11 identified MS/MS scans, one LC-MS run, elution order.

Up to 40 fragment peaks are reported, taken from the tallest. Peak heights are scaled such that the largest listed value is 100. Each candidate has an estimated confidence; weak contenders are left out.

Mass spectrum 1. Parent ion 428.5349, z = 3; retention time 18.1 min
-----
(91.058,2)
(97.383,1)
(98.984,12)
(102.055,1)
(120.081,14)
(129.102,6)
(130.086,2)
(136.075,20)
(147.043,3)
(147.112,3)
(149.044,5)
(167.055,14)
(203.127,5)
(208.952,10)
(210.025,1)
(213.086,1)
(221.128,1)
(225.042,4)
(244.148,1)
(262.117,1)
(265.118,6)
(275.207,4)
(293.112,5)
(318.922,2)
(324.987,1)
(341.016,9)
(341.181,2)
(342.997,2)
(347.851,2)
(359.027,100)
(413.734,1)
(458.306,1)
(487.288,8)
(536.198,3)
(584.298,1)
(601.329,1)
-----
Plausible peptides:
  YEENFNPDKK 99%
Molecular formula: C57H82N14O20; Precursor mass error: -0.1 ppm; Bond coverage: 6 of 9; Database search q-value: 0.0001; From protein: Nucleolar complex protein 14 (NOP14, Q99207); Observed mass: 1282.583 Da; Order taken from the database: Y1-E2, E3-N4, P7-D8
Fragment assignments: 147.112 y1, 275.207 y2, 487.288 y4, 244.148 y4²⁺, 601.329 y5, 293.112 b2, 536.198 b4, 129.102 y1-H2O, 130.086 y1-NH3, 584.298 y5-NH3, 265.118 a2, 341.181 int PDK, 102.055 imm(E), 120.081 imm(F), 136.075 imm(Y)

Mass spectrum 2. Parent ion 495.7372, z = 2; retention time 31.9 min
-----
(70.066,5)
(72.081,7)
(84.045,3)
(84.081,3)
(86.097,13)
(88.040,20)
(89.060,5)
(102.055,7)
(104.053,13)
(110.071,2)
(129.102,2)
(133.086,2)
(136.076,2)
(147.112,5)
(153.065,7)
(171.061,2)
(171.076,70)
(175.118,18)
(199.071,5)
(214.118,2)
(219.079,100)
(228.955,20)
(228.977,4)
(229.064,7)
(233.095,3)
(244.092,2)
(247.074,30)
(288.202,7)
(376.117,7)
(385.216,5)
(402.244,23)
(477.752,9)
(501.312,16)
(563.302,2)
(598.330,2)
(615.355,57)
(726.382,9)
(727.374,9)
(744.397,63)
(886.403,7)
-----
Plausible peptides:
  DMENVNLR 99%
Molecular formula: C39H67N13O15S; Precursor mass error: -0.2 ppm; Bond coverage: 6 of 7; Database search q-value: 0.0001; From protein: U3 small nucleolar RNA-associated protein 10 (UTP10, P42945); Observed mass: 989.460 Da; Order taken from the database: D1-M2
Fragment assignments: 175.118 y1, 288.202 y2, 402.244 y3, 501.312 y4, 615.355 y5, 744.397 y6, 247.074 b2, 376.117 b3, 385.216 y3-NH3, 598.330 y5-NH3, 726.382 y6-H2O, 727.374 y6-NH3, 229.064 b2-H2O, 88.040 a1, 219.079 a2, 214.118 int NV, 244.092 int EN, 72.081 imm(V), 84.045 imm(E-H2O), 86.097 imm(L/I), 102.055 imm(E), 104.053 imm(M)

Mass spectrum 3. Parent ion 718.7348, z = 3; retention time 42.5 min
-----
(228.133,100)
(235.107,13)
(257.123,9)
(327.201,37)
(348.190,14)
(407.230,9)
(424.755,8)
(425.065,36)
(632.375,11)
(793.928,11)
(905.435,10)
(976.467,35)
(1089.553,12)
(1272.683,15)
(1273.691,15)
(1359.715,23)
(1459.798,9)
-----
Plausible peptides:
  LNVLQGAVSPSQQVTPKPYK 90%
Molecular formula: C97H160N26O29; Precursor mass error: -0.9 ppm; Bond coverage: 7 of 19; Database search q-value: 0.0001; From protein: Morphogenesis-related protein MSB1 (MSB1, P21339); Observed mass: 2153.183 Da; Order taken from the database: L1-N2, L4-Q5, G6-V8, P10-T15, P16-K17, P18-K20
Fragment assignments: 407.230 y3, 632.375 y5, 1272.683 y11, 1359.715 y12, 793.928 y15²⁺, 228.133 b2, 327.201 b3, 257.123 int QQ, 1273.691 y11+i

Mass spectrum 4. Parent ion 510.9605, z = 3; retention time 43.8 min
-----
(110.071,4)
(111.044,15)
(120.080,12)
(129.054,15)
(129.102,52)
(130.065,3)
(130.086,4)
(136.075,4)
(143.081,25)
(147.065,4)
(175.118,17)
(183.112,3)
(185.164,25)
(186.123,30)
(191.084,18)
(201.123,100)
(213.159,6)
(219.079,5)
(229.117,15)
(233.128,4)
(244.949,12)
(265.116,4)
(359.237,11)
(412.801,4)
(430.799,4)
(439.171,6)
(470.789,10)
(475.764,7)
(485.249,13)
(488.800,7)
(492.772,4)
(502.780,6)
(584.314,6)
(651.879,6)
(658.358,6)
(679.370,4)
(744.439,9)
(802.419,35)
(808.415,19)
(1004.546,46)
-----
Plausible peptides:
  DIIGKPYGSQIAIR 90%
Molecular formula: C69H115N19O20; Precursor mass error: +2.0 ppm; Bond coverage: 5 of 13; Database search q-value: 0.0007; From protein: tRNA (adenine(58)-N(1))-methyltransferase catalytic subunit TRM61 (GCD14, P46959); Observed mass: 1529.860 Da; Order taken from the database: D1-I2, I3-K5, P6-Y7, G8-I11, A12-I13
Fragment assignments: 175.118 y1, 359.237 y3, 744.439 y7, 1004.546 y9, 502.780 y9²⁺, 651.879 y12²⁺, 229.117 b2, 201.123 a2, 136.075 imm(Y)

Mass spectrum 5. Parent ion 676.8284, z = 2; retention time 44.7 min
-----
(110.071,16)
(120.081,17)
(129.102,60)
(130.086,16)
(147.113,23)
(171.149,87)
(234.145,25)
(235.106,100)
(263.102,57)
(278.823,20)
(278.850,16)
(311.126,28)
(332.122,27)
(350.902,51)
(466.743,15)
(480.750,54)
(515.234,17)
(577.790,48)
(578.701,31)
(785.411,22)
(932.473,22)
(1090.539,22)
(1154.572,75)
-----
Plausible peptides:
  DFSAFAHETISK 90%
Molecular formula: C61H89N15O20; Precursor mass error: +1.0 ppm; Bond coverage: 5 of 11; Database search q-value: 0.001; From protein: Nucleolar pre-ribosomal-associated protein 1 (URB1, P34241); Observed mass: 1351.642 Da; Order taken from the database: D1-F2, S3-A4, A6-I10
Fragment assignments: 147.113 y1, 234.145 y2, 785.411 y7, 932.473 y8, 466.743 y8²⁺, 1090.539 y10, 263.102 b2, 129.102 y1-H2O, 130.086 y1-NH3, 332.122 b3-H2O, 235.106 a2, 110.071 imm(H), 120.081 imm(F)

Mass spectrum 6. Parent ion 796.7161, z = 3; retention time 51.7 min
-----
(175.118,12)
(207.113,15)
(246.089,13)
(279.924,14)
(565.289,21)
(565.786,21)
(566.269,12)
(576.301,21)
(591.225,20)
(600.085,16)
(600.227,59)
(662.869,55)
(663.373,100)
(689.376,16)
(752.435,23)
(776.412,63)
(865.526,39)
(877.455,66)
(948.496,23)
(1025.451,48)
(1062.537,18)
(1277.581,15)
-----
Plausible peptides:
  FSGGQTHFYPGFNATSLNDVTK 90%
Molecular formula: C108H154N28O34; Precursor mass error: +3.5 ppm; Bond coverage: 7 of 21; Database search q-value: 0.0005; From protein: SED5-binding protein 2 (SFB2, P53953); Observed mass: 2387.126 Da; Order taken from the database: F1-Y9, P10-F12, N18-K22
Fragment assignments: 576.301 y5, 689.376 y6, 776.412 y7, 877.455 y8, 948.496 y9, 1062.537 y10, 1025.451 b9, 207.113 a2

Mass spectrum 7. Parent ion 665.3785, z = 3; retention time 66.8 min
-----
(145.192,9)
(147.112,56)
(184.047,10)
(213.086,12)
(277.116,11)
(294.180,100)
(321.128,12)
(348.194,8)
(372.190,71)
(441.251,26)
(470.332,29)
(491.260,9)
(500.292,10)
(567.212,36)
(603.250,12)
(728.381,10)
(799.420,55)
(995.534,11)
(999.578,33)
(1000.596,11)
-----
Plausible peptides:
  KELDEIAPVPDAFVPIIK 90%
Molecular formula: C94H152N20O27; Precursor mass error: +0.0 ppm; Bond coverage: 5 of 17; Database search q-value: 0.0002; From protein: Poly(A) polymerase (PAP1, P29468); Observed mass: 1993.114 Da; Order taken from the database: K1-I6, P8-V9, P10-V14, P15-I17
Fragment assignments: 147.112 y1, 470.332 y4, 999.578 y9, 500.292 y9²⁺, 728.381 b6, 799.420 b7, 995.534 b9, 294.180 int PVP

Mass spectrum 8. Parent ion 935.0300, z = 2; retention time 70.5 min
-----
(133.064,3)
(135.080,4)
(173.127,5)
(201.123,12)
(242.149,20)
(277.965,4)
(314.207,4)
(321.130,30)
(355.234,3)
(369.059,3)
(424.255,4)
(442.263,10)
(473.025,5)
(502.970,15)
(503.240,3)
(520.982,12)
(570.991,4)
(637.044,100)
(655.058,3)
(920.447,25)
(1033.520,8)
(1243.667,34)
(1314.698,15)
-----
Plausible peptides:
  SILQIAPILPGQQFTDK 90%
Molecular formula: C86H141N21O25; Precursor mass error: +2.5 ppm; Bond coverage: 7 of 16; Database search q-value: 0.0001; From protein: Oxysterol-binding protein homolog 6 (OSH6, Q02201); Observed mass: 1868.045 Da; Order taken from the database: S1-I2, P7-I8, P10-K17
Fragment assignments: 920.447 y8, 1033.520 y9, 1243.667 y11, 1314.698 y12, 201.123 b2, 314.207 b3, 442.263 b4, 424.255 b4-H2O, 173.127 a2, 355.234 int ILQ

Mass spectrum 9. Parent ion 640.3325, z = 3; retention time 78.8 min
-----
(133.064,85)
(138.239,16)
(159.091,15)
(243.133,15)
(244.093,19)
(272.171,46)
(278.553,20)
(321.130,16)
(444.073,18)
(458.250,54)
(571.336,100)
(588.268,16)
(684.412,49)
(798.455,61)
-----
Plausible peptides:
  LENEFVQNFNILWPR 90%
Molecular formula: C90H131N23O24; Precursor mass error: +1.0 ppm; Bond coverage: 6 of 14; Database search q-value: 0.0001; From protein: Putative ATP-dependent RNA helicase ECM32 (ECM32, P32644); Observed mass: 1917.976 Da; Order taken from the database: L1-E2, N3-F9, P14-R15
Fragment assignments: 272.171 y2, 458.250 y3, 571.336 y4, 684.412 y5, 798.455 y6, 243.133 b2, 244.093 int EN, 159.091 imm(W)

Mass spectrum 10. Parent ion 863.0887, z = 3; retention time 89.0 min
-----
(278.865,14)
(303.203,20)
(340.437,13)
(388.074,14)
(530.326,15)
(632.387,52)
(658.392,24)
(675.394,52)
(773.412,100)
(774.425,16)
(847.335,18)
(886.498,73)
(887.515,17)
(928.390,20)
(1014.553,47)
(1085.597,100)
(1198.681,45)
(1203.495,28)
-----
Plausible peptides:
  ATVDDETDVEQWLAQIDQNIGVK 90%
Molecular formula: C111H175N29O42; Precursor mass error: -0.3 ppm; Bond coverage: 10 of 22; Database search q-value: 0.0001; From protein: Pre-tRNA-processing protein PTA1 (PTA1, Q01329); Observed mass: 2586.244 Da; Order taken from the database: A1-D8, V9-Q11, N19-I20, G21-K23
Fragment assignments: 303.203 y3, 530.326 y5, 658.392 y6, 773.412 y7, 886.498 y8, 1014.553 y9, 1085.597 y10, 1198.681 y11, 847.335 b8, 1203.495 b11, 928.390 b9-H2O

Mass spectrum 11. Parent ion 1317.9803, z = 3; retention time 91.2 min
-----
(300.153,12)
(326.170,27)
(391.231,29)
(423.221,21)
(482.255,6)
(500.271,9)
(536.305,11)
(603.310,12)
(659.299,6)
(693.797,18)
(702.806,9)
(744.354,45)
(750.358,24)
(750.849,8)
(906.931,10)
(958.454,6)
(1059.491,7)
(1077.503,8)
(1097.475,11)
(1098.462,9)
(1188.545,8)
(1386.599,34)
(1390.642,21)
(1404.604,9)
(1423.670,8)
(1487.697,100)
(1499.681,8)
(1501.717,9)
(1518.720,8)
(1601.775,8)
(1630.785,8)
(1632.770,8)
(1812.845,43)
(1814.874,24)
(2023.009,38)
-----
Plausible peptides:
  TPTTVSEQNTEESIIADLPLPDLPPESPTEFPDPFK 90%
Molecular formula: C177H271N39O63; Precursor mass error: -0.3 ppm; Bond coverage: 14 of 35; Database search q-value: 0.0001; Observed mass: 3950.919 Da; Order taken from the database: T1-T3, T4-V5, S6-N9, E12-S13, A16-L18, P19-L20, P21-L23, P25-S27, P28-F31, P32-D33, P34-K36
Fragment assignments: 391.231 y3, 603.310 y5, 1077.503 y9, 1390.642 y12, 1487.697 y13, 744.354 y13²⁺, 1812.845 y16, 906.931 y16²⁺, 2023.009 y18, 300.153 b3, 500.271 b5, 958.454 b9, 1059.491 b10, 1188.545 b11, 1404.604 b13, 1630.785 b15, 482.255 b5-H2O, 1386.599 b13-H2O, 1499.681 b14-H2O, 326.170 int DLP, 423.221 int PLPD, 536.305 int PLPDL

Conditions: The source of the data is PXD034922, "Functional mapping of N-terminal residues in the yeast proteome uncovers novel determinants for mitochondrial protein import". The sample was prepared from Saccharomyces cerevisiae. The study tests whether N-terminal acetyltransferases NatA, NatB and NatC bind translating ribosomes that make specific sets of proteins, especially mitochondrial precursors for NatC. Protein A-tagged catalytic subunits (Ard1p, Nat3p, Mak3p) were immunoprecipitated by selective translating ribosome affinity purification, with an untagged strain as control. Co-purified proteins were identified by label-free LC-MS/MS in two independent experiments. The enzyme used for digestion was trypsin. Fragmentation: HCD; instrument: Q Exactive.